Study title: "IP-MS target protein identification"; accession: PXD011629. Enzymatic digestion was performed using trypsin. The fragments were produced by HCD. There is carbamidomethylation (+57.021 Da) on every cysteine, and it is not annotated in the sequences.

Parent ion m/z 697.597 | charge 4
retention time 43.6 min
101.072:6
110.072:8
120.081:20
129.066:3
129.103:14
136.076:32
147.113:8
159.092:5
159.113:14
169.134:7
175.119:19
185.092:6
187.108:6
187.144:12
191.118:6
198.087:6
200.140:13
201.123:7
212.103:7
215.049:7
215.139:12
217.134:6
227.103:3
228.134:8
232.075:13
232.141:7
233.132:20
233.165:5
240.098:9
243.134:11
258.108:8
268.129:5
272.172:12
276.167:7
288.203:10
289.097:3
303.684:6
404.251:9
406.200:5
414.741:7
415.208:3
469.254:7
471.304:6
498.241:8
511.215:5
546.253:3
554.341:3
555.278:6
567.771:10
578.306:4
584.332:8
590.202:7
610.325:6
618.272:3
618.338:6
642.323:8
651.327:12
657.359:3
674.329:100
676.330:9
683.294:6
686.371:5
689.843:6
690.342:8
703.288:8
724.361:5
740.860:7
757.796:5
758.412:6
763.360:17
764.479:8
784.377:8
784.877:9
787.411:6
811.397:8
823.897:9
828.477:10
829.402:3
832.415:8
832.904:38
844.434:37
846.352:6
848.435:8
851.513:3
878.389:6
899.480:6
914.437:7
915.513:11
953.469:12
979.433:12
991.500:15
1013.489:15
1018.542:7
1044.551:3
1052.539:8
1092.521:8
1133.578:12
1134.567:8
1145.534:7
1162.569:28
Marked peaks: 175.119: y(1)+, 272.172: y(2)+, 471.304: y(4)+, 618.338: y(5)+, 828.477: y(7)+, 414.741: y(7)++, 915.513: y(8)+, 1044.551: y(9)+, 651.327: y(11)++, 187.108: b(2)+, 1013.489: b(10)+, 554.341: y(5)-CH4SO+, 764.479: y(7)-CH4SO+, 851.513: y(8)-CH4SO+, 642.323: y(11)-H2O++, 498.241: b(10)-H2O++, 159.113: a(2)+, 101.072: Imm-Q, 110.072: Imm-H
Peptide call: SVISHSVTSDMQTIEQESPIM[Oxidation]AKPR - 90%
Chemical formula: C116H195N33O42S2 | Explained intensity: 17% | Bond coverage: 10 of 24 | Protein match: ADP-ribosylation factor GTPase-activating protein 3 (ARFGAP3, Q9NP61) | Taxon: Homo sapiens | Precursor neutral mass: 2786.359 Da | Residues whose order the peaks leave open: S1-V2, I3-D10, M11-I14, E15-Q16, P19-I20, A22-K23